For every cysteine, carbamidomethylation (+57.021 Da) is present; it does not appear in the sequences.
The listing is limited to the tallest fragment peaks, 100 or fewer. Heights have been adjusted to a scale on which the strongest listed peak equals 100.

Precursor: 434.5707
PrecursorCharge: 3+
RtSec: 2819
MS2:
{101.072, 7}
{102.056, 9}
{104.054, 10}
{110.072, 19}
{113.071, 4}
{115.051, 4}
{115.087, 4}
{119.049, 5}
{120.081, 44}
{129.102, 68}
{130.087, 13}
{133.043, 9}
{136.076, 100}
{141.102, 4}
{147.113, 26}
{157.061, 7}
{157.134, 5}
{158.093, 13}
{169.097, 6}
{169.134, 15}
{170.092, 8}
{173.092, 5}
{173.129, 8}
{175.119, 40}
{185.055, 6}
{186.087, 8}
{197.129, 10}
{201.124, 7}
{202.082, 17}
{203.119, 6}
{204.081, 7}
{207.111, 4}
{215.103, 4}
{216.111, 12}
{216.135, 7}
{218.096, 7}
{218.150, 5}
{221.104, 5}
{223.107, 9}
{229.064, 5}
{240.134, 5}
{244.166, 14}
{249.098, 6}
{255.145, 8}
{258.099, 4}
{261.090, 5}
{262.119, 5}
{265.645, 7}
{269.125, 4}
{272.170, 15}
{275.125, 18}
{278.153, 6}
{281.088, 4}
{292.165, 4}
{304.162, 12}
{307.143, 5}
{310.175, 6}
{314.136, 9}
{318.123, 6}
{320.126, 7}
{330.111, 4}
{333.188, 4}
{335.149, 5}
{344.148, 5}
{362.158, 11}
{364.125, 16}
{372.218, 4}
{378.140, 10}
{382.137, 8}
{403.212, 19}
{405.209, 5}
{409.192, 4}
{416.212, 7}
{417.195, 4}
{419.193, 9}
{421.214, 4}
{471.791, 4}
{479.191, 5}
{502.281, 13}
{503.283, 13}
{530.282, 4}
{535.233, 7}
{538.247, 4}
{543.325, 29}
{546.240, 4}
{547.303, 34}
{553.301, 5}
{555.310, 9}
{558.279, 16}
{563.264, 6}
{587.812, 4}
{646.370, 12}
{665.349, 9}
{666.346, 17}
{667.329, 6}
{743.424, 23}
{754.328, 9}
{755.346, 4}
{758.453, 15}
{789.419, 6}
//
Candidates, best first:
* NMNAISKPLASR, strong, 90%
Cleavages seen: 5 of 11; Measured neutral mass: 1300.690 Da; Order not fixed by the main ion series: N1-N3, A4-I5, S6-K7, P8-L9, A10-S11
Fragment assignments: y1 = 175.119, y3 = 333.188, y5 = 543.325, y5++ = 272.170, y7 = 758.453, y9++ = 471.791, y1-NH3 = 158.093, b2-NH3 = 229.064, a2 = 218.096, imm(M) = 104.054

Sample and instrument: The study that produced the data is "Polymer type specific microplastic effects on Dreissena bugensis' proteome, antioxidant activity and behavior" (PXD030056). The sample originates from Dreissena rostriformis bugensis. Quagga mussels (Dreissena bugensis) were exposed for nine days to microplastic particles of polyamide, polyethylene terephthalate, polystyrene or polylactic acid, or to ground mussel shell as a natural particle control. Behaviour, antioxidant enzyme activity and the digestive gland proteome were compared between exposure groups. The protease here was trypsin. The experiment used Q Exactive HF-X as its mass spectrometer.